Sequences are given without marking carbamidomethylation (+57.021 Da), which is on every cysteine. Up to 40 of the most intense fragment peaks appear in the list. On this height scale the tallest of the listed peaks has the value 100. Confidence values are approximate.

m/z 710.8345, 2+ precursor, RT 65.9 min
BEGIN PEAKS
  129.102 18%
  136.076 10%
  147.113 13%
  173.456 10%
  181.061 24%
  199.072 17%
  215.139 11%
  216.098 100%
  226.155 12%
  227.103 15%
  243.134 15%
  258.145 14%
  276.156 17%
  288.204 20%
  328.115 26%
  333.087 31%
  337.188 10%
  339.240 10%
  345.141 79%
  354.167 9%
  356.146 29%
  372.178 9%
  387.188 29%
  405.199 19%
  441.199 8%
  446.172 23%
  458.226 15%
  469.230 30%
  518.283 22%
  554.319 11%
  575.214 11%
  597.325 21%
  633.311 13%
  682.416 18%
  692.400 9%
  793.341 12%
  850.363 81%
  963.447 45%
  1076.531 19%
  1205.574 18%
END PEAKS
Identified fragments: 216.098 = b(2)+, 850.363 = y(7)+, 345.141 = b(3)+, 963.447 = y(8)+, 333.087 = int GCD, 387.188 = y(3)-H2O+, 328.115 = b(3)-NH3+, 446.172 = int LGCD, 518.283 = y(4)+, 405.199 = y(3)+, 1076.531 = y(9)+, 1205.574 = y(10)+, 129.102 = y(1)-H2O+, 199.072 = b(2)-NH3+, 276.156 = y(2)+, 243.134 = int EL, 458.226 = b(4)+, 258.145 = y(2)-H2O+, 147.113 = y(1)+, 633.311 = y(5)+, 793.341 = y(6)+, 215.139 = int EL-CO, 354.167 = int IEE-H2O, 372.178 = int IEE, 441.199 = b(4)-NH3+
Sequences that fit:
1) SQELLGCDIEEK, probability 0.99
Chemical formula: C58H97N15O24S | Calculated monoisotopic mass: 1419.6552 Da | Precursor error: -0.5 ppm | Explained intensity: 74% | Bond coverage: 10 of 11 | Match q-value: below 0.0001 | Protein: Transcriptional regulator, Fur family (fur, D5RF72) | Protein positions: 115-126 | Species: Fusobacterium nucleatum | Order not fixed by the main ion series: S1-Q2

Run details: Origin (species): Fusobacterium nucleatum subsp. nucleatum ATCC 23726. Sample details: strain: ATCC 23726; material: cells; genome: NZ_CP028109.1. enzyme=trypsin. Acquisition details: instrument Orbitrap Fusion, fragmentation HCD.